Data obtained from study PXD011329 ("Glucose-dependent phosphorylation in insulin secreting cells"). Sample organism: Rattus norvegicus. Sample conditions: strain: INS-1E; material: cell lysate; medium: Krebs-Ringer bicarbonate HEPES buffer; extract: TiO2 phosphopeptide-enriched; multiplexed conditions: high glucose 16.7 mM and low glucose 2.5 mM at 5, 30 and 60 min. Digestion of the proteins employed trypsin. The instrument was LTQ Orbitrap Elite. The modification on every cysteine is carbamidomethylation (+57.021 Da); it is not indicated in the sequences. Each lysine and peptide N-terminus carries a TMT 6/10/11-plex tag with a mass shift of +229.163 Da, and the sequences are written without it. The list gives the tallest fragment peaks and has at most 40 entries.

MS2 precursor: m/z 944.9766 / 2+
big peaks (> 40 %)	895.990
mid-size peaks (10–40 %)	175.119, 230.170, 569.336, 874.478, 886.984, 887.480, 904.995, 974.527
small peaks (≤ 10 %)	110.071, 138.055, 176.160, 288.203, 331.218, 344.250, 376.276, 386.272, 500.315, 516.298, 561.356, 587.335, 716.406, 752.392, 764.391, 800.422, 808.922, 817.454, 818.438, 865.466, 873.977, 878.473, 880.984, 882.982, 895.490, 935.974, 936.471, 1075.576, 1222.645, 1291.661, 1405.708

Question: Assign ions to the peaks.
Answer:
- y1, 175.119
- y2, 288.203
- y7, 764.391
- y9, 974.527
- y10, 1075.576
- y11, 1222.645
- b1, 386.272
- b2, 500.315
- y12-H3PO4, 1291.661
- y13-H3PO4, 1405.708
- b3-H3PO4, 569.336
- b4-H3PO4, 716.406
- b5-H3PO4, 817.454
- b12-H3PO4(2+), 752.392
- precursor-H3PO4(2+), 895.990
- precursor-H2O(2+), 935.974
- precursor-NH3(2+), 936.471
- cleaved tag, 230.170

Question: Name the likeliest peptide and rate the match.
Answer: RNS(+79.97)FTPLSSSNTIR
Reliability: 99%

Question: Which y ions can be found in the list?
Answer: y1, y2, y7, y9, y10 and y11.